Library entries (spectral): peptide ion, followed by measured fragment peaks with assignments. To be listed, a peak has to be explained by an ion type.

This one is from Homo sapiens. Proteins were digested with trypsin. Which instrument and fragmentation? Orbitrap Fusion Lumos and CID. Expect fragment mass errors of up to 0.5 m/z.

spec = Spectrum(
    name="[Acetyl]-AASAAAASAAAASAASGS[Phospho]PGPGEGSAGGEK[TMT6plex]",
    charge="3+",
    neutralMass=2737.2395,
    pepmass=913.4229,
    ions={376.28: (13, "y1"), 414.18: (7, "b5"), 485.22: (7, "b6"), 505.32: (5, "y2"), 556.16: (10, "b7"), 559.30: (15, "y10++"), 562.38: (10, "y3"), 619.28: (34, "y4"), 620.44: (12, "y4 isotope"), 636.55: (100, "y12++"), 643.32: (4, "b8"), 690.25: (16, "y5"), 691.26: (6, "y5 isotope"), 696.26: (8, "b9-H2O"), 697.41: (5, "b9-H2O isotope"), 699.55: (11, "y14-H3PO4++"), 714.28: (4, "b9"), 742.81: (5, "y15-H3PO4++"), 748.59: (41, "y14++"), 777.21: (7, "y6"), 778.30: (8, "y16-H3PO4++"), 785.21: (14, "b10"), 786.20: (4, "b10 isotope"), 792.14: (54, "y15++"), 827.65: (33, "y16++"), 834.39: (23, "y7"), 835.37: (7, "y7 isotope"), 856.26: (16, "b11"), 857.59: (26, "y18-H3PO4++"), 863.09: (21, "y17++"), 897.35: (9, "y18-H2O++"), 927.36: (18, "b12"), 928.38: (13, "b12 isotope"), 942.10: (12, "y19++"), 953.03: (6, "b23++"), 964.18: (10, "y21-H3PO4++"), 977.47: (13, "y20++"), 1013.16: (19, "y21++"), 1039.99: (9, "b27-H3PO4++ or y22-NH3++"), 1048.97: (15, "y22++"), 1067.35: (14, "b14-H2O"), 1068.45: (17, "b28-H3PO4++"), 1078.62: (4, "y24-H3PO4++"), 1085.48: (4, "b14"), 1092.37: (17, "y23++"), 1127.59: (9, "y24++"), 1156.55: (24, "b15"), 1157.70: (19, "b15 isotope"), 1198.80: (10, "y26++"), 1243.59: (15, "b16"), 1244.61: (12, "b16 isotope"), 1369.49: (11, "b18-H3PO4"), 1370.50: (10, "b18-H3PO4 isotope")}
)
Chance of being right: 0.90

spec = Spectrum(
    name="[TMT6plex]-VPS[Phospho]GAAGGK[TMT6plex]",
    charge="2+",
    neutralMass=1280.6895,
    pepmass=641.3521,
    ions={301.33: (9, "a1"), 329.26: (23, "b1"), 376.25: (8, "y1"), 377.30: (2, "y1 isotope"), 428.35: (3, "y8-H3PO4++"), 472.28: (2, "y3-H2O"), 473.35: (100, "y3-NH3"), 474.37: (11, "y3-NH3 isotope"), 490.28: (3, "y3"), 495.27: (5, "b3-H3PO4"), 543.25: (11, "y4-H2O"), 561.28: (4, "y4"), 623.33: (17, "b5-H3PO4"), 624.43: (4, "b5-H3PO4 isotope"), 689.28: (5, "y6"), 855.53: (41, "y8-H3PO4"), 953.35: (6, "y8"), 954.47: (2, "y8 isotope")}
)
Chance of being right: 0.99

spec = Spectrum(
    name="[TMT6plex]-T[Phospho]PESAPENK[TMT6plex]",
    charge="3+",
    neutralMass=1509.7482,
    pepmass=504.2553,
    ions={350.20: (14, "y4-NH3++ or y4-H2O++"), 358.94: (100, "y4++"), 376.45: (7, "y1"), 394.20: (5, "y5++"), 479.95: (68, "a2"), 490.32: (9, "y2"), 491.40: (2, "y2 isotope"), 498.44: (4, "prec-H2O+++"), 637.22: (3, "b3"), 716.35: (4, "y4"), 717.44: (2, "y4 isotope"), 777.22: (14, "b5-H2O"), 778.35: (7, "b5-H2O isotope"), 795.27: (27, "b5"), 796.35: (10, "b5 isotope")}
)
Chance of being right: 0.99